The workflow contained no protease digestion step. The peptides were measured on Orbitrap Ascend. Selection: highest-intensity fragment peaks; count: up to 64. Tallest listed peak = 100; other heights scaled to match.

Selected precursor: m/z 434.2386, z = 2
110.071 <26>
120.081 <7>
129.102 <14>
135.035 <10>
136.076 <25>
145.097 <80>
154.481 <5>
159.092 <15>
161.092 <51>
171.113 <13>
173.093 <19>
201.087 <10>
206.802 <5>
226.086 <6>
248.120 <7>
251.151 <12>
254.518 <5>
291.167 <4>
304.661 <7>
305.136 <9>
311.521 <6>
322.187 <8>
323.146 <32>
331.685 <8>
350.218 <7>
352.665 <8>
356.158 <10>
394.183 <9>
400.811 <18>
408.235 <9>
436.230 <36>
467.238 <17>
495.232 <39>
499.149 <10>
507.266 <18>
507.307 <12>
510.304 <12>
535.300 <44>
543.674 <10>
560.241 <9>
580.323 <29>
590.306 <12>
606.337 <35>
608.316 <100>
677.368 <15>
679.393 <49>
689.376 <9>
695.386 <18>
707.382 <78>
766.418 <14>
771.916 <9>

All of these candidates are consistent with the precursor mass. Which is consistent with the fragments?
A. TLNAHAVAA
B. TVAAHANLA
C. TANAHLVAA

Answer C: TANAHLVAA. Matched b and y ions: 5 for A, 1 for B and 10 for C.

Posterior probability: 99%
Labelled peaks: imm(H) 110.071, a2 145.097, y2 161.092, int(VA) 171.113, b2 173.093, b5++ 248.120, int(HL) 251.151, b6++ 304.661, int(AHL) 322.187, int(NAH) 323.146, int(HLV) 350.218, int(ANAH) 394.183, int(NAHL) 436.230, a5 467.238, b5 495.232, y5 510.304, a6 580.323, b6-H2O 590.306, b6 608.316, a7 679.393, b7-H2O 689.376, y7 695.386, b7 707.382, y8 766.418